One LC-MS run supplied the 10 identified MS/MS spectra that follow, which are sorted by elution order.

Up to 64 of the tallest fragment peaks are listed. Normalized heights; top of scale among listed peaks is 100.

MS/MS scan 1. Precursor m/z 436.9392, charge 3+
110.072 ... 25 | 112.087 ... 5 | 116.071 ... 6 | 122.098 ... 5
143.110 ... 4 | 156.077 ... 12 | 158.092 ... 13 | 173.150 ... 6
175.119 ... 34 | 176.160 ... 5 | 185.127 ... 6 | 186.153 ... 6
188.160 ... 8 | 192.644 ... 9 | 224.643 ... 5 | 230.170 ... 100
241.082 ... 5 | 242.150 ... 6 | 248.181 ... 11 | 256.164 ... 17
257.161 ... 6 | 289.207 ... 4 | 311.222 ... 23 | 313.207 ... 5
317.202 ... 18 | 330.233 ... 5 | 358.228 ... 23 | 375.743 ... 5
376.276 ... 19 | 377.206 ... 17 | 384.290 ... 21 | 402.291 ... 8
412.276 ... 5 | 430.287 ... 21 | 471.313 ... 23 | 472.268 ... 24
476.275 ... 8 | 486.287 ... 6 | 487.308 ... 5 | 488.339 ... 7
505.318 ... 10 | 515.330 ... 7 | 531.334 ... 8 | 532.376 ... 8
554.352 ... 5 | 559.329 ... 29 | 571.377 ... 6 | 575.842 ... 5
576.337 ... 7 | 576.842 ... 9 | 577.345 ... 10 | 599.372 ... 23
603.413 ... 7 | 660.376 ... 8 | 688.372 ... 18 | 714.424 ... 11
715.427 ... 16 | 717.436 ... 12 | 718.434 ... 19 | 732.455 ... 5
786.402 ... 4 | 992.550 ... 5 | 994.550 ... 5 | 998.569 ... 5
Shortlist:
#1 [TMT6plex]-SIEFARK[TMT6plex], 0.99
Theoretical neutral mass: 1307.7967 Da | Taxon: Homo sapiens
Explained peaks:
- imm R-17, 112.09
- whole tag, 230.17
- a1, 289.21
- b1, 317.20
- y4^2, 375.74
- y1, 376.28
- a2, 402.29
- b2-18, 412.28
- b2, 430.29
- a3, 531.33
- y2, 532.38
- b3, 559.33
- y3, 603.41

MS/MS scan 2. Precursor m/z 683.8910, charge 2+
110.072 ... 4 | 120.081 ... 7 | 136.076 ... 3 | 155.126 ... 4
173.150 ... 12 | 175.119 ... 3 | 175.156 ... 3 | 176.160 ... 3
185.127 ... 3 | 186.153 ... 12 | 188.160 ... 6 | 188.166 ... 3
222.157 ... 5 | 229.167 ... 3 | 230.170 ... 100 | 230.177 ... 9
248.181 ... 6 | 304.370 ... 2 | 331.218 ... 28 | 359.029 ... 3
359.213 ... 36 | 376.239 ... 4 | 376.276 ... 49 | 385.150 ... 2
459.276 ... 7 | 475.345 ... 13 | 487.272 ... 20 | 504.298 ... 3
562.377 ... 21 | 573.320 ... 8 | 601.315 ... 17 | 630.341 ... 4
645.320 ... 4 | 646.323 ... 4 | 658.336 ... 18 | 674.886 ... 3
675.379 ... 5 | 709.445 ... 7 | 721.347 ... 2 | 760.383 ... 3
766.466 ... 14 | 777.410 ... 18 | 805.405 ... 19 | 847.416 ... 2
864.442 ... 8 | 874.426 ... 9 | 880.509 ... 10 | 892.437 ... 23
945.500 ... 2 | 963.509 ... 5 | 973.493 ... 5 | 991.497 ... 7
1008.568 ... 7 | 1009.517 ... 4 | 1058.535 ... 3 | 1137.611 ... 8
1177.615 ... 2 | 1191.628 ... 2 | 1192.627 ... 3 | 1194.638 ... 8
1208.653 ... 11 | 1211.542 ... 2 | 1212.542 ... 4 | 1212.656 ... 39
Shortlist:
#1 [TMT6plex]-EQNGFSVK[TMT6plex], 0.99
Theoretical neutral mass: 1365.7658 Da | Taxon: Homo sapiens
Explained peaks:
- imm F, 120.08
- whole tag, 230.17
- a1, 331.22
- b1, 359.21
- y1, 376.28
- a2, 459.28
- y2, 475.35
- b2, 487.27
- y3, 562.38
- a3, 573.32
- b3, 601.32
- a4, 630.34
- b4, 658.34
- prec-18^2, 674.89
- prec-17^2, 675.38
- y4, 709.45
- y5, 766.47
- a5, 777.41
- b5, 805.41
- a6, 864.44
- b6-18, 874.43
- y6, 880.51
- b6, 892.44
- a7, 963.51
- b7-18, 973.49
- b7, 991.50
- y7, 1008.57

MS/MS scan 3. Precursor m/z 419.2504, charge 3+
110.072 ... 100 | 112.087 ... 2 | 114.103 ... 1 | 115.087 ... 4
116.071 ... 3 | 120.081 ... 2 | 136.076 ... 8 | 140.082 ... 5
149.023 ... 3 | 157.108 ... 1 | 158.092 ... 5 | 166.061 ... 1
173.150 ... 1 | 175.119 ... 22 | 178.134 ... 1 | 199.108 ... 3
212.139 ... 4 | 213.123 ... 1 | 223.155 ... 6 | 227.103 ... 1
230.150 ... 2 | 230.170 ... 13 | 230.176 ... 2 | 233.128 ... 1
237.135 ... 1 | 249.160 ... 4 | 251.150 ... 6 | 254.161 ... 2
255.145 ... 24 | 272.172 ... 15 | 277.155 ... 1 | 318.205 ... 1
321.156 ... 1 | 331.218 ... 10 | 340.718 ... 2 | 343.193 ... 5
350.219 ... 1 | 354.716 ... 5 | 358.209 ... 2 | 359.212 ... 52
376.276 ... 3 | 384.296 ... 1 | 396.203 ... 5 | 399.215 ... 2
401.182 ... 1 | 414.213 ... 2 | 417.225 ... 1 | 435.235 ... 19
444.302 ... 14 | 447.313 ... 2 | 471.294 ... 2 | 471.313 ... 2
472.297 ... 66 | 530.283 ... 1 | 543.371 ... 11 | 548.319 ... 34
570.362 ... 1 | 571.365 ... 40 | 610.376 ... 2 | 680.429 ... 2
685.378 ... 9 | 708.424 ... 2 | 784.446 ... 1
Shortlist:
#1 [TMT6plex]-ELVHLYPR, 0.99
Theoretical neutral mass: 1254.7287 Da | Taxon: Homo sapiens
Explained peaks:
- imm H, 110.07
- imm R-17, 112.09
- imm Y, 136.08
- y1-18, 157.11
- y1-17, 158.09
- y1, 175.12
- int. HL-28, 223.16
- whole tag, 230.17
- int. VH, 237.14
- int. LY-28, 249.16
- int. HL, 251.15
- y2-18, 254.16
- y2-17, 255.15
- y2, 272.17
- int. LY, 277.16
- a1, 331.22
- y5^2, 343.19
- int. LVH, 350.22
- b4^2, 354.72
- b1, 359.21
- int. HLY, 414.21
- y3-18, 417.23
- y3, 435.24
- a2, 444.30
- b2, 472.30
- a3, 543.37
- y4, 548.32
- b3, 571.37
- a4, 680.43
- y5, 685.38
- b4, 708.42
- y6, 784.45

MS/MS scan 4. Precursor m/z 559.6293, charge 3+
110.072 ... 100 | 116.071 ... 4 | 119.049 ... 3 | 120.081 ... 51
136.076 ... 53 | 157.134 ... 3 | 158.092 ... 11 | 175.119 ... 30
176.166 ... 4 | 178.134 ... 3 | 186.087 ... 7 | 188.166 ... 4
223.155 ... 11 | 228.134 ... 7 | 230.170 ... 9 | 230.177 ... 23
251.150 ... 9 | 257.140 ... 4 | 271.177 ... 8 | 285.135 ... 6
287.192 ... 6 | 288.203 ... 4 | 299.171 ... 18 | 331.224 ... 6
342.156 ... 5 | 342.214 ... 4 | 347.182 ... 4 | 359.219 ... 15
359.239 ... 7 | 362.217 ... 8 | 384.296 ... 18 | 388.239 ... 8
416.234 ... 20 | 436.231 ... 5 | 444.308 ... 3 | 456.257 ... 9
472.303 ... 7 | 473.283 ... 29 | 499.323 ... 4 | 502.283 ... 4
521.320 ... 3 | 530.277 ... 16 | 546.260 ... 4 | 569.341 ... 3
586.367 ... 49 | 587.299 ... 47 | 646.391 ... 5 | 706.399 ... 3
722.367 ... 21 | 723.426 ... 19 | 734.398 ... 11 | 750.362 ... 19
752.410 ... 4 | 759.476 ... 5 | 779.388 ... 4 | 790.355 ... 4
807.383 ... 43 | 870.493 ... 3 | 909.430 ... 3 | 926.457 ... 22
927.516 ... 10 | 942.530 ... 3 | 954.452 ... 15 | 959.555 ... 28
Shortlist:
#1 [TMT6plex]-GENGYGFHLNAIR, 0.99
Theoretical neutral mass: 1675.8633 Da
Explained peaks:
- imm H, 110.07
- imm F, 120.08
- imm Y, 136.08
- y1-17, 158.09
- y1, 175.12
- int. NA, 186.09
- int. HL-28, 223.16
- int. LN, 228.13
- whole tag, 230.17
- int. HL, 251.15
- int. FH-28, 257.14
- y2-17, 271.18
- int. FH, 285.14
- b1, 287.19
- y2, 288.20
- int. LNA, 299.17
- int. GFH, 342.16
- y3-17, 342.21
- y3, 359.24
- y6^2, 362.22
- a2, 388.24
- b2, 416.23
- int. HLNA, 436.23
- y4-17, 456.26
- y4, 473.28
- a3, 502.28
- b3, 530.28
- b8^2, 546.26
- y5-17, 569.34
- y5, 586.37
- b4, 587.30
- y6-17, 706.40
- a5, 722.37
- y6, 723.43
- b5, 750.36
- a6, 779.39
- b6-17, 790.36
- b6, 807.38
- y7, 870.49
- a7, 926.46
- y8, 927.52
- b7, 954.45

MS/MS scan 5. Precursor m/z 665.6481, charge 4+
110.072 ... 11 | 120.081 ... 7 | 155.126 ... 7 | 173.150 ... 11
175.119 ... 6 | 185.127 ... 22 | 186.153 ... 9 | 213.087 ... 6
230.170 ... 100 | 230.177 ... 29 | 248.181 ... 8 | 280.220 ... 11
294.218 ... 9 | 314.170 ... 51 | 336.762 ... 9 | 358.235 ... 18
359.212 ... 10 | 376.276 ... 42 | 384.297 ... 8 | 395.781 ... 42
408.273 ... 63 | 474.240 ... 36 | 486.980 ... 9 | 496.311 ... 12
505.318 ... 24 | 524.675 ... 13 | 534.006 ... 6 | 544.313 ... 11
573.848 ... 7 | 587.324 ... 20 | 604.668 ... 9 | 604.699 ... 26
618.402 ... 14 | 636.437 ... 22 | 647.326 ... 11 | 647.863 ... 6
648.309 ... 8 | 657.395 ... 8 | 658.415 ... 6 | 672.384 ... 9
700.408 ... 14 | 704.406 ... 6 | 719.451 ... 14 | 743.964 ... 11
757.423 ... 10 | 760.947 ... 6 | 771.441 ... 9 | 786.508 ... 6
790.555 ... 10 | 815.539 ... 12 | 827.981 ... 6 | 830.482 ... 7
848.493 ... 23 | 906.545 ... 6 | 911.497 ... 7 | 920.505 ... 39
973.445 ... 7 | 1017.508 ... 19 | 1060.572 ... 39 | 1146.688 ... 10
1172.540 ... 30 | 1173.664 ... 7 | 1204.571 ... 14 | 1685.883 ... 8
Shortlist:
#1 [TMT6plex]-K[TMT6plex]IDQEGK[TMT6plex]IPDETLEK[TMT6plex], 0.99
Theoretical neutral mass: 2658.5615 Da | Taxon: Homo sapiens
Explained peaks:
- whole tag, 230.17
- b1^2, 294.22
- y1, 376.28
- b3^2, 408.27
- b7^3, 496.31
- y2, 505.32
- b8^3, 534.01
- b10^3, 604.70
- y3, 618.40
- int. QEGK[TMT6plex], 672.38
- y4, 719.45
- b7^2, 743.96
- b3, 815.54
- y5-18, 830.48
- y5, 848.49
- b10^2, 906.55
- y7, 1060.57
- y8, 1173.66

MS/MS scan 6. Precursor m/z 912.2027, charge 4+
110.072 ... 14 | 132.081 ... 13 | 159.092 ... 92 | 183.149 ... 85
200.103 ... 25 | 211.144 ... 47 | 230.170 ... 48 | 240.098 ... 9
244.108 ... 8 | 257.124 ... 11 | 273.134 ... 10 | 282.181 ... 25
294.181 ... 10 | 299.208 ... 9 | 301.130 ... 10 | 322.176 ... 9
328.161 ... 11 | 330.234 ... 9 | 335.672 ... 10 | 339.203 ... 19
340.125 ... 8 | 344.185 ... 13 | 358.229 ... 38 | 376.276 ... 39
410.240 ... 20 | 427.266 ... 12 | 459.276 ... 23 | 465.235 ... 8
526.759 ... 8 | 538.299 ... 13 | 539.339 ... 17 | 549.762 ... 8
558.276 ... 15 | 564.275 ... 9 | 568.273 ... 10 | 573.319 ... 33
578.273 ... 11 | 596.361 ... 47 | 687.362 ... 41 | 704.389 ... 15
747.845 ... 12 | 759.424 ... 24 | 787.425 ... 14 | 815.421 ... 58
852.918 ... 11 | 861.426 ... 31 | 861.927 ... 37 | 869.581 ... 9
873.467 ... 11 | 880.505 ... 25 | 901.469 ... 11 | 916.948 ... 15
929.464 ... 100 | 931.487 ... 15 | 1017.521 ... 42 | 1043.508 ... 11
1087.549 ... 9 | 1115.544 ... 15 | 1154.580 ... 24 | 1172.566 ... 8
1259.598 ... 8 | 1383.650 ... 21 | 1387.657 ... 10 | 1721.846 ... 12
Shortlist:
#1 [TMT6plex]-QTNNQNWGSQPIAQQPLQGGDHSGNYGYK[TMT6plex], 0.99
Theoretical neutral mass: 3644.7762 Da | Taxon: Homo sapiens
Explained peaks:
- imm H, 110.07
- imm W, 159.09
- int. PI-28, 183.15
- int. AQ, 200.10
- int. PI, 211.14
- whole tag, 230.17
- int. WG, 244.11
- int. QQ, 257.12
- int. NW-28, 273.13
- int. PIA, 282.18
- int. NW, 301.13
- int. AQQ, 328.16
- a1, 330.23
- int. QPI, 339.20
- int. DHS, 340.13
- b1, 358.23
- y1, 376.28
- int. QPIA, 410.24
- b2, 459.28
- int. PIAQQ, 538.30
- y2, 539.34
- int. PLQGGD, 568.27
- b3, 573.32
- y3, 596.36
- b4, 687.36
- y12-17^2, 747.85
- y4, 759.42
- a5, 787.43
- b5, 815.42
- y14-17^2, 852.92
- y14^2, 861.43
- y14^2 13C, 861.93
- y5, 873.47
- a6, 901.47
- y15-17^2, 916.95
- b6, 929.46
- y7, 1017.52
- a7, 1087.55
- b7, 1115.54
- y8, 1154.58
- b8, 1172.57
- b9, 1259.60
- y11, 1383.65
- b10, 1387.66
- y14, 1721.85

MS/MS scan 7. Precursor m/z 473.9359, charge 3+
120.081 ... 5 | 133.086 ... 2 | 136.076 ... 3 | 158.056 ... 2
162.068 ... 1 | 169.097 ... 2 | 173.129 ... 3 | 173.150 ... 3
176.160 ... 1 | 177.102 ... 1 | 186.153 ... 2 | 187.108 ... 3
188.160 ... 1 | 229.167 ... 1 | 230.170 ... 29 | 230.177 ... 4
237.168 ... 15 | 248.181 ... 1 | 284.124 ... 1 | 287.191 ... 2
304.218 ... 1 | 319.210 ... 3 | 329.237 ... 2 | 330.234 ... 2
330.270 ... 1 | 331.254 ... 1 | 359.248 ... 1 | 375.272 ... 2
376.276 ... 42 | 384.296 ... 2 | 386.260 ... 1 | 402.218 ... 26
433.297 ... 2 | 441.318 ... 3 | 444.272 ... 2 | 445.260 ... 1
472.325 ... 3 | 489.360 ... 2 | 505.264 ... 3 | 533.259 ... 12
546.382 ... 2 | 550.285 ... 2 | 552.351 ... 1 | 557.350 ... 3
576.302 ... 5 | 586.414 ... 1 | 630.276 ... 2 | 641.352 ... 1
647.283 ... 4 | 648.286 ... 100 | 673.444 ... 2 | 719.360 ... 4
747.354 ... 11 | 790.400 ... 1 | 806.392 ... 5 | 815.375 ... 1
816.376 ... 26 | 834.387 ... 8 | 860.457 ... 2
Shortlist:
#1 [TMT6plex]-GDMDVSLPK[TMT6plex], 0.99
Theoretical neutral mass: 1418.7845 Da | Taxon: Homo sapiens
Explained peaks:
- int. VS-18, 169.10
- int. VS, 187.11
- whole tag, 230.17
- y2^2, 237.17
- b1, 287.19
- y1-17, 359.25
- y1, 376.28
- b2, 402.22
- y6^2, 444.27
- a3, 505.26
- b3, 533.26
- y3, 586.41
- b4-18, 630.28
- b4, 648.29
- y4, 673.44
- a5, 719.36
- b5, 747.35
- a6, 806.39
- b6-18, 816.38
- b6, 834.39

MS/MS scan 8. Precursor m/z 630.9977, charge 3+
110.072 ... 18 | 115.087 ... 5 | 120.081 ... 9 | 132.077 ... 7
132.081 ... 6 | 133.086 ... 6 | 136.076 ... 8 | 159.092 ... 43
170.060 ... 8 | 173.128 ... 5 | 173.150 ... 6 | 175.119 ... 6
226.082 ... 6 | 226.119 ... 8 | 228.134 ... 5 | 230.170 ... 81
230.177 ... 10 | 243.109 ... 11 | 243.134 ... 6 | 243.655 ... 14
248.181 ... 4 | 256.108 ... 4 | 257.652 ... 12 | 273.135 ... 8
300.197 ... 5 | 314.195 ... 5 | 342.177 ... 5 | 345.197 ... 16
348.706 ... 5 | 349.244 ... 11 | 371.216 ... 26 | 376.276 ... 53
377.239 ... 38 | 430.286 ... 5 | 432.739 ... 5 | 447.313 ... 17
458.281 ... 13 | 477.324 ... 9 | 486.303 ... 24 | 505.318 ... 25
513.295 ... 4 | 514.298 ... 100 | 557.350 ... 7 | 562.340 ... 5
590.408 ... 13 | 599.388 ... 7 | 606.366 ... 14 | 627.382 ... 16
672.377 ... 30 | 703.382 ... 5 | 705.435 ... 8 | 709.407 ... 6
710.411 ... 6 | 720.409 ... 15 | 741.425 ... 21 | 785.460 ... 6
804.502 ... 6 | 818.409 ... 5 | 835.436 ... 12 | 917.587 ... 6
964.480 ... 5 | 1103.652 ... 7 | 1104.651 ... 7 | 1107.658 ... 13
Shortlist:
#1 [TMT6plex]-FHINWEDNTEK[TMT6plex], 0.99
Theoretical neutral mass: 1889.9678 Da | Taxon: Homo sapiens
Explained peaks:
- imm H, 110.07
- imm F, 120.08
- imm W, 159.09
- int. IN, 228.13
- whole tag, 230.17
- b2^2, 257.65
- b3^2, 314.20
- a1, 349.24
- b4^2, 371.22
- y1, 376.28
- b1, 377.24
- a2, 486.30
- y2, 505.32
- b2, 514.30
- a3, 599.39
- y3, 606.37
- b3, 627.38
- y4-17, 703.38
- y4, 720.41
- b4, 741.43
- y5-17, 818.41
- y5, 835.44
- y6, 964.48

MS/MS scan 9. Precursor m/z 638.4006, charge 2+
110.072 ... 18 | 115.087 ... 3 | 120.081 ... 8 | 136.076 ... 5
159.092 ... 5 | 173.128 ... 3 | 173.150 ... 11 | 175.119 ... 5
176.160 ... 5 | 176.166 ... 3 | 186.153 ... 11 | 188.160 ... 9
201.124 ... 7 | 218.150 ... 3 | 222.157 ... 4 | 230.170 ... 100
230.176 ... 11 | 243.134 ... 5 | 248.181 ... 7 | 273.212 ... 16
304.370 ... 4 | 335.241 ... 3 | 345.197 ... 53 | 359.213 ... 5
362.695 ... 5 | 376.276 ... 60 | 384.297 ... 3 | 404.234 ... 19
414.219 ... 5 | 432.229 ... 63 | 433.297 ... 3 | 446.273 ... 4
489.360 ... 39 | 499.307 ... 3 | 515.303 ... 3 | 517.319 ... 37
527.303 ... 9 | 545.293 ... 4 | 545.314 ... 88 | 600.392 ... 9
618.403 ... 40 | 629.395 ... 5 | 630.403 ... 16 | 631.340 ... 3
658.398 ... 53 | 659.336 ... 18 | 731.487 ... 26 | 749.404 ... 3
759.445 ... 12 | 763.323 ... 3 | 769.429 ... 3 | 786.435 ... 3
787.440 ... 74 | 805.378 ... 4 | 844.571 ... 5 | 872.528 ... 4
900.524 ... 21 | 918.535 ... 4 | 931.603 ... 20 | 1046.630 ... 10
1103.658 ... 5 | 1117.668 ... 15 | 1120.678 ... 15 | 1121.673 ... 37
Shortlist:
#1 [TMT6plex]-DSLIELK[TMT6plex], 0.99
Theoretical neutral mass: 1274.7851 Da | Taxon: Homo sapiens
Explained peaks:
- int. SL-28, 173.13
- int. SL, 201.12
- whole tag, 230.17
- int. IE, 243.13
- b1, 345.20
- y1, 376.28
- a2, 404.23
- b2-18, 414.22
- b2, 432.23
- y2, 489.36
- a3, 517.32
- b3-18, 527.30
- b3, 545.31
- y3-18, 600.39
- y3, 618.40
- prec-18^2, 629.40
- a4, 630.40
- b4, 658.40
- y4, 731.49
- a5, 759.45
- b5-18, 769.43
- b5, 787.44
- y5, 844.57
- a6, 872.53
- b6, 900.52
- y6, 931.60

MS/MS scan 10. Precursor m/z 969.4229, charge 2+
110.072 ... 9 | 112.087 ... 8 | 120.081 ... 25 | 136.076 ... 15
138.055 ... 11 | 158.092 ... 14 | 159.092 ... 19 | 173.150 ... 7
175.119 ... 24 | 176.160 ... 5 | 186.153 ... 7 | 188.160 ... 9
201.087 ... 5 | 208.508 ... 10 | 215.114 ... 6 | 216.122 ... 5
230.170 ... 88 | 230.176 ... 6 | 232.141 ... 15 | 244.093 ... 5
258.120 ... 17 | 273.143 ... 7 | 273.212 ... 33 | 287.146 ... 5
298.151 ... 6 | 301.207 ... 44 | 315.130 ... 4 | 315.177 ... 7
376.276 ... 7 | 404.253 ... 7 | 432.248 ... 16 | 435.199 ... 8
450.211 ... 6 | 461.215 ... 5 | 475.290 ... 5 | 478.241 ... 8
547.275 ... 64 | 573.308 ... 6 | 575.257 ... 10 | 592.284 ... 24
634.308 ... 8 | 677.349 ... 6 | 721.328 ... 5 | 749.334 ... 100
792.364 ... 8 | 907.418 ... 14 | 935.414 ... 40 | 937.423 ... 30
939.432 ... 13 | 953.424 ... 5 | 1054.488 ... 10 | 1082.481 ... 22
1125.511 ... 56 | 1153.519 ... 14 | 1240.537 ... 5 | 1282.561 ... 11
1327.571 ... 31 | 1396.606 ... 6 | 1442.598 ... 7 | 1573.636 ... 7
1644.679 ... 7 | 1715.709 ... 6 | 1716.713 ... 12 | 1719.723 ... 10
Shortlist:
#1 [TMT6plex]-AMDSDWFAENYM[Oxidation]GR, 0.99
Theoretical neutral mass: 1936.8287 Da | Taxon: Homo sapiens
Explained peaks:
- imm R-17, 112.09
- imm F, 120.08
- imm Y, 136.08
- y1-17, 158.09
- imm W, 159.09
- y1, 175.12
- int. AE, 201.09
- y2-17, 215.11
- whole tag, 230.17
- y2, 232.14
- int. EN, 244.09
- a1, 273.21
- b1, 301.21
- int. AEN, 315.13
- y3-64, 315.18
- a2, 404.25
- b2, 432.25
- y4-64, 478.24
- b3, 547.28
- y5-64, 592.28
- b4, 634.31
- y6-64, 721.33
- b5, 749.33
- y7-64, 792.36
- a6, 907.42
- b6, 935.41
- prec-64^2, 937.42
- y8-64, 939.43
- a7, 1054.49
- b7, 1082.48
- y9-64, 1125.51
- b8, 1153.52
- y10-64, 1240.54
- b9, 1282.56
- y11-64, 1327.57
- b10, 1396.61
- y12-64, 1442.60
- y13-64, 1573.64

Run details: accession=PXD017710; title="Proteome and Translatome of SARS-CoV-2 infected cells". Sampled organism(s): Homo sapiens. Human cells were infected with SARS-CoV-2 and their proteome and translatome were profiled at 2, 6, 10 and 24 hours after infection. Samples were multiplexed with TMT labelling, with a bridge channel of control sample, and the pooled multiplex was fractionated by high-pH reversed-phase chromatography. Sample conditions: run type: fraction series; material: cells; fraction: 4. For digestion, trypsin was used. The instrument in this experiment was Q Exactive HF; ions were fragmented by HCD.